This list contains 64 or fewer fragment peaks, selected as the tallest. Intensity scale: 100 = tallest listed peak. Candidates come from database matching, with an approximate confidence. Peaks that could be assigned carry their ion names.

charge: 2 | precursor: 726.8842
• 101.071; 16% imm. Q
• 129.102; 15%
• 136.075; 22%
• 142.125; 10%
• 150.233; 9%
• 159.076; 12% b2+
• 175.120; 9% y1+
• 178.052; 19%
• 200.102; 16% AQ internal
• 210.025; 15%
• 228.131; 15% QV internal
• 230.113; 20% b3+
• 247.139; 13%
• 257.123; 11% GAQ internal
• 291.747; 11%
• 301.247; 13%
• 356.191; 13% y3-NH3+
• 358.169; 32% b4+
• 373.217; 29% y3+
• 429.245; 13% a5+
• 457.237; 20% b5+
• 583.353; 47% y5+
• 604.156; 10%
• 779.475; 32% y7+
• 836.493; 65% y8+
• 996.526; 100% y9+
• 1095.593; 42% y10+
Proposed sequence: TGAQVC[Carbamidomethyl]GPVPLPTR (prob. 99%)
PTMs: carbamidomethylation on C6 | Elemental formula: C62H105N19O19S | Calculated mass: 1451.7555 Da | Precursor mass error: -1.1 ppm | Share of listed intensity explained: 78% | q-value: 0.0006 | Precursor neutral mass: 1451.754 Da | Order not fixed by the main ion series: T1-G2, P8-V9, P10-L11, P12-T13

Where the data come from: Sample details: organism: bacterioplankton community (unclassified bacteria); material: seawater, 0.2-3 µm filter fraction (free-living bacteria); setting: coastal North Sea, 1 m depth, spring phytoplankton bloom; time: sampling day 7; time of day: 9 pm (late); fraction: gel slice 20. For digestion, trypsin was used. The instrument in this experiment was Q Exactive; ions were fragmented by HCD.